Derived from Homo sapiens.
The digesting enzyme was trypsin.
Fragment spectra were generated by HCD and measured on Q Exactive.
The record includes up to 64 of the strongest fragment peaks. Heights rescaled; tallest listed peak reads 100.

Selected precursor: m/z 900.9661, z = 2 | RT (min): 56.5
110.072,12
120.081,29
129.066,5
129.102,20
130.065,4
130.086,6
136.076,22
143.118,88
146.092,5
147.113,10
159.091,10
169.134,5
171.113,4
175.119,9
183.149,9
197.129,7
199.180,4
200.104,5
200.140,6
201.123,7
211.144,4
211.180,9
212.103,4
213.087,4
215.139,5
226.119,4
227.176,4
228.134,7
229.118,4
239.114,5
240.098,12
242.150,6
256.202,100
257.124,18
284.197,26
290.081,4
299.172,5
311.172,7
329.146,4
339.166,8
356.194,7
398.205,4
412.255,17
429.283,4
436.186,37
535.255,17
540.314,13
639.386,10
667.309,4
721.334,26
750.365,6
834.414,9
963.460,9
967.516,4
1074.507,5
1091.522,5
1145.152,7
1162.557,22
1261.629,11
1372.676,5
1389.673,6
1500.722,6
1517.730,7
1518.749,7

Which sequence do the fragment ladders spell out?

The precursor sits at m/z 900.9661 with charge 2+, so the neutral mass is 1799.918 Da.

y series, read from the C-terminus, beginning at water plus a proton (19.018):
y1 147.113: +128.095 = K
y3 436.186: +289.073 = maybe C(+57.02) + E; order not shown
y4 535.255: +99.069 = V
y5 721.334: +186.079 = W
y6 834.414: +113.080 = L/I
y7 963.460: +129.046 = E
y8 1091.522: +128.062 = Q
y9 1162.557: +71.035 = A
y10 1261.629: +99.072 = V
y11 1389.673: +128.044 = Q
y12 1517.730: +128.057 = Q
Subtracting the last y ion from MH+: 283.19 = a gap of unknown composition

Start at 1.007 (a proton) and follow the b series from the N-terminus:
b1 171.113: +170.106 = L/I with the terminal +57.02
b2 284.197: +113.084 = L/I
b3 412.255: +128.058 = Q
b4 540.314: +128.059 = Q
b5 639.386: +99.072 = V
b 967.516: +328.130 = a gap of unknown composition

Together the steps give (cam)-LLQQVAQELWV(289.073 Da)K, with each open stretch written as its mass. Mass does not tell L from I, so L stands for either.

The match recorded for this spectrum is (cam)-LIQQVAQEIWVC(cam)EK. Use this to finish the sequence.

289.073 Da is C(cam)E, whose residues add up to 289.073.
Whole peptide: calculated 1799.924 Da, measured 1799.918.

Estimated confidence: 0.85
Annotated peaks: y1-H2O+ at 129.102; y1-NH3+ at 130.086; a1+ at 143.118; y1+ at 147.113; imm. W at 159.091; b1+ at 171.113; internal AQ at 200.104; internal QV-CO at 200.140; internal QV at 228.134; internal IQ at 242.150; a2+ at 256.202; internal QQ at 257.124; b2+ at 284.197; internal C(cam)E at 290.081; internal QVA at 299.172; internal AQE at 329.146; internal QQV at 356.194; b3+ at 412.255; y3+ at 436.186; y4+ at 535.255; b4+ at 540.314; b5+ at 639.386; y5+ at 721.334; y12-H2O++ at 750.365; y6+ at 834.414; y7+ at 963.460; b8+ at 967.516; y8+ at 1091.522; y9+ at 1162.557; y10+ at 1261.629; y11+ at 1389.673; y12-NH3+ at 1500.722; y12+ at 1517.730